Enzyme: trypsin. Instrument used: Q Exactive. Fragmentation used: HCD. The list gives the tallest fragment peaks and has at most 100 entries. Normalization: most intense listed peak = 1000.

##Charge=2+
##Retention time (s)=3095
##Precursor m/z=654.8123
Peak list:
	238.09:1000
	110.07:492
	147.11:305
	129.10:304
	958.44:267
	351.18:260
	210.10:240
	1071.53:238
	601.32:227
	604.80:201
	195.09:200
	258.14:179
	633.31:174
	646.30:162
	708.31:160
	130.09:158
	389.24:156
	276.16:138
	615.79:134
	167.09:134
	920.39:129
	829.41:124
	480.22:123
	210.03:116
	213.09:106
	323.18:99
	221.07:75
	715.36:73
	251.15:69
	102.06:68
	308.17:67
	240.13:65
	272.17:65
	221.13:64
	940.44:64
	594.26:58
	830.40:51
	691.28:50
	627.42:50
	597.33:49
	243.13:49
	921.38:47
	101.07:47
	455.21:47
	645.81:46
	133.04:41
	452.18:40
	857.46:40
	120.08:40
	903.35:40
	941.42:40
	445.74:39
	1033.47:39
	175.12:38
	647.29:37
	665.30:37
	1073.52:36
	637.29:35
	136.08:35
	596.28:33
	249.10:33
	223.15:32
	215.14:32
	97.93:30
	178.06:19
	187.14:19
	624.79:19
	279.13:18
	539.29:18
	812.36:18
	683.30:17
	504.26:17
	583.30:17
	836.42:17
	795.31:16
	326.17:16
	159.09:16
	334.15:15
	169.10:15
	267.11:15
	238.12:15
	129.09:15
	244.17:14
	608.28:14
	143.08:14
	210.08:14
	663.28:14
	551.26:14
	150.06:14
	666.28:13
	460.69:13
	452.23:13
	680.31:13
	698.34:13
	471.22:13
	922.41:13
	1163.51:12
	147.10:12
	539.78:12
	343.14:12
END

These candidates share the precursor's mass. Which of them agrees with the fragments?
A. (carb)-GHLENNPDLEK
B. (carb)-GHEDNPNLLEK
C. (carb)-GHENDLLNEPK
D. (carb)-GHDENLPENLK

Answer: A
Matches (b and y ions) = 18 for A, 9 for B, 5 for C and 4 for D.

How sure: 90%
What each peak is: y1+ (147.11); y2+ (276.16); y3+ (389.24); y4+ (504.26); y5+ (601.32); y6+ (715.36); y7+ (829.41); y8+ (958.44); y9+ (1071.53); y10++ (604.80); b2+ (238.09); b3+ (351.18); b4+ (480.22); b5+ (594.26); b6+ (708.31); b8+ (920.39); b8++ (460.69); b9+ (1033.47); y1-H2O+ (129.10); y1-NH3+ (130.09); y2-H2O+ (258.14); y6-NH3+ (698.34); y8-H2O+ (940.44); y8-NH3+ (941.42); y8-NH3++ (471.22); y10-NH3++ (596.28); b6-NH3+ (691.28); b8-NH3++ (452.18); a2+ (210.10); a3+ (323.18); a6+ (680.31); p-NH3++ (646.30); internal PD (213.09); internal LE-CO (215.14); internal HL-CO (223.15); internal LE (243.13); internal HL (251.15); internal PDL (326.17); internal PDLE (455.21); immonium E (102.06); immonium H (110.07)